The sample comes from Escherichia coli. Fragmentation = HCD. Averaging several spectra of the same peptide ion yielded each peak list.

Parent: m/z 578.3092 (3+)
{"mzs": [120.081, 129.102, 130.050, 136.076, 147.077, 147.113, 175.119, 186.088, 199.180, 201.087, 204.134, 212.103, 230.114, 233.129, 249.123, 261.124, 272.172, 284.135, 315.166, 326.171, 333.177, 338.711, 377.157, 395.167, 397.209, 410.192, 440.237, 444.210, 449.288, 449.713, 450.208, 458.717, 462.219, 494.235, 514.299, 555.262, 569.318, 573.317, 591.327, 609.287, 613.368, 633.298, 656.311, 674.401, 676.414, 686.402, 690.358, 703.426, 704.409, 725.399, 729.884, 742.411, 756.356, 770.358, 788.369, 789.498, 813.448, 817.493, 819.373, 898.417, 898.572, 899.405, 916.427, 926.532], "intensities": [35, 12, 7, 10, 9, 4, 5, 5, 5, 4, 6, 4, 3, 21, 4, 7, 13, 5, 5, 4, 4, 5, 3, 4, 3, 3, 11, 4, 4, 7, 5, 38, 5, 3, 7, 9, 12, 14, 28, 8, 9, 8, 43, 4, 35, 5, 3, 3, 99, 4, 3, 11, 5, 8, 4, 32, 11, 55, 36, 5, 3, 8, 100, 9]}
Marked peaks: 147.077 (y1 +Q), 284.135 (y2 +H), 440.237 (y3 +R), 555.262 (y4 +D), 656.311 (y5 +T), 819.373 (y6 +Y), 410.192 (y6^2), 916.427 (y7 +P), 458.717 (y7^2), 591.327 (b5), 704.409 (b6 +L), 817.493 (b7 +L), 725.399 (b12^2), 130.050 (y1-NH3), 898.417 (y7-H2O), 899.405 (y7-NH3), 449.713 (y7-H2O^2), 450.208 (y7-NH3^2), 573.317 (b5-H2O), 686.402 (b6-H2O), 676.414 (a6), 789.498 (a7), 233.129 (PY-CO internal), 261.124 (PY internal), 633.298 (PYTDR internal), 770.358 (PYTDRH internal), 136.076 (Imm-Y)
Putative IDs:
1. ARYLSLLPYTDRHQ, near certain
Molecular formula: C78H121N23O22
Monoisotopic mass: 1731.9057 Da
Matched intensity: 72%
Bond coverage: 9 of 13
Taxon: Escherichia coli